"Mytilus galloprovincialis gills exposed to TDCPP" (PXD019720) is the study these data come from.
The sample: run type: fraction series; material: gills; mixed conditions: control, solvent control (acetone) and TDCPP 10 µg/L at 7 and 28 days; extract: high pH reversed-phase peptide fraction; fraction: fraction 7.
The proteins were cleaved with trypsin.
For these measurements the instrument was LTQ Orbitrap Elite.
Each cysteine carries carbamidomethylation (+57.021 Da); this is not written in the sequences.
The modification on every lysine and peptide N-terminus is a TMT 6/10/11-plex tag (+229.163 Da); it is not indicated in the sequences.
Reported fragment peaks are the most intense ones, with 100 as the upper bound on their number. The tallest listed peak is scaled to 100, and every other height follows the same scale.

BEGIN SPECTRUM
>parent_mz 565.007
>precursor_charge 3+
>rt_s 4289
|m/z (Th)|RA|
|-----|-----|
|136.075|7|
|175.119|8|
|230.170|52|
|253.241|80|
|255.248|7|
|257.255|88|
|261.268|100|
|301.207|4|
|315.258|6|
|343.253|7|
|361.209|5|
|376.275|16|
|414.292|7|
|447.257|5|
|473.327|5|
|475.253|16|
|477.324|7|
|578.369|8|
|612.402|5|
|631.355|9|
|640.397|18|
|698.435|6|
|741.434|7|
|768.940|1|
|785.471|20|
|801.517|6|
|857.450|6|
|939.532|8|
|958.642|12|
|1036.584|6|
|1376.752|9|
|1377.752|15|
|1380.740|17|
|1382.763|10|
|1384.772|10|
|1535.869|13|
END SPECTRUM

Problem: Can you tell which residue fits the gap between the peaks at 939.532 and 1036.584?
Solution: The distance between the peaks is 97.052, which fits the residue mass of proline (P), 97.053.

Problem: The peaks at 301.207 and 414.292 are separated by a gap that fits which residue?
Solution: The two peaks differ by 113.085; this matches leucine or isoleucine (L/I), residue mass 113.084.

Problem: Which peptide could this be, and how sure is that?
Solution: ALSRPPTYTTK
P(correct): 0.99

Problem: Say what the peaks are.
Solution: [(136.075, "Imm-Y"), (230.170, "cleaved tag"), (301.207, "b1"), (376.275, "y1"), (414.292, "b2"), (473.327, "a3"), (477.324, "y2"), (578.369, "y3"), (631.355, "y9-H2O^2+"), (640.397, "b4-NH3"), (741.434, "y4"), (939.532, "y6"), (1036.584, "y7")]

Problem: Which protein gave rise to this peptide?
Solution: Eukaryotic translation initiation factor 5 (MGAL_10B091495, A0A8B6DGB3), residues 46 to 56.

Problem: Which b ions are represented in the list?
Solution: b1 and b2.

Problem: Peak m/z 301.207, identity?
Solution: The ion b1 gives the peak at m/z 301.207; it corresponds to the first residue (A), charge 1+.